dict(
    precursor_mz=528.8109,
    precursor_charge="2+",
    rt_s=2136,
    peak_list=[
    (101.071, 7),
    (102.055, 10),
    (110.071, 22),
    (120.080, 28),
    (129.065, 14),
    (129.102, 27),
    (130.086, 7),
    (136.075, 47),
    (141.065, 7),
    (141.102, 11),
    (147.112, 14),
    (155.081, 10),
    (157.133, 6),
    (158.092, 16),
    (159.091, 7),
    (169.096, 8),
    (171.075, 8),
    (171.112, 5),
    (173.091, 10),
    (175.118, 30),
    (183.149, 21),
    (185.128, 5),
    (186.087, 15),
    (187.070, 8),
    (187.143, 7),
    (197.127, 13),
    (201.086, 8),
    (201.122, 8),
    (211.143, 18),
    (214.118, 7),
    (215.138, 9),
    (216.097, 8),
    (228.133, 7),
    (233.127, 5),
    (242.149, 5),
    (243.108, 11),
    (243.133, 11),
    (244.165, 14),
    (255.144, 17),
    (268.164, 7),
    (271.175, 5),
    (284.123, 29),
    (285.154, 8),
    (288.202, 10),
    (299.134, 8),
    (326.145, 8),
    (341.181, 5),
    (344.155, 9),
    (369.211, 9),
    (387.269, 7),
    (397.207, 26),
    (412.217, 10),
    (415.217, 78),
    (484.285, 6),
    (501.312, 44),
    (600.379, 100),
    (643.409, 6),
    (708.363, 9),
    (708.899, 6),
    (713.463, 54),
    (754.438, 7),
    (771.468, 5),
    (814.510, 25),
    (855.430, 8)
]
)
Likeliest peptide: AGNTLVNVIR, 99%
Mods: none
Chemical formula: C45H81N15O14
Calculated monoisotopic mass: 1055.6087 Da
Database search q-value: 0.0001
Cleavage: one end was not made by the enzyme
What each peak is:
  175.118 y1
  288.202 y2
  387.269 y3
  501.312 y4
  600.379 y5
  713.463 y6
  814.510 y7
  129.065 b2
  243.108 b3
  344.155 b4
  158.092 y1-NH3
  271.175 y2-NH3
  484.285 y4-NH3
  326.145 b4-H2O
  101.071 a2

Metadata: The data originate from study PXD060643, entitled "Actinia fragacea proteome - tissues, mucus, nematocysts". The sample derives from Actinia fragacea. The peptides result from digestion with trypsin. Instrument: Q Exactive HF, HCD.